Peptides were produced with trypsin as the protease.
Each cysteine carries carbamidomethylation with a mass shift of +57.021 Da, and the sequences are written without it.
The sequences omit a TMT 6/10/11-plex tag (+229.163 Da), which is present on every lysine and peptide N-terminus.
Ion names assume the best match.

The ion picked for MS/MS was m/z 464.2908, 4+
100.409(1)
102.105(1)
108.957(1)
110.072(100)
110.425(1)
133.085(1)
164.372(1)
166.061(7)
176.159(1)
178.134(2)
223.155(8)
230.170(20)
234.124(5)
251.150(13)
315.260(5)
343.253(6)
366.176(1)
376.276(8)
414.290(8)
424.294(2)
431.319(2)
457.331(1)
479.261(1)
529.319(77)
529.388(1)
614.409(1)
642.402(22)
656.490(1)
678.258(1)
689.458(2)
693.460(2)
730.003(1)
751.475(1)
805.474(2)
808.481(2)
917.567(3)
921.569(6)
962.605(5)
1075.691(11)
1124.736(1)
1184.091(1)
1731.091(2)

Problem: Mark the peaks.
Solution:
* 110.07 = immonium H
* 529.32 = b3
* 642.40 = b4
* 230.17 = tag ion
* 251.15 = LH internal
* 1075.69 = y5
* 414.29 = b2
* 376.28 = y1
* 223.16 = LH-CO internal
* 343.25 = b1
* 315.26 = a1
* 962.61 = y4
* 424.29 = y3(2+)
* 479.26 = DLHL internal
* 614.41 = a4
* 366.18 = DLH internal

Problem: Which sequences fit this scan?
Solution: LADLHLDNKK
Reliability: high
Other contenders: none

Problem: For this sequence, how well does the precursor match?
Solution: Calculated m/z 464.2909 implies an error of -0.1 ppm.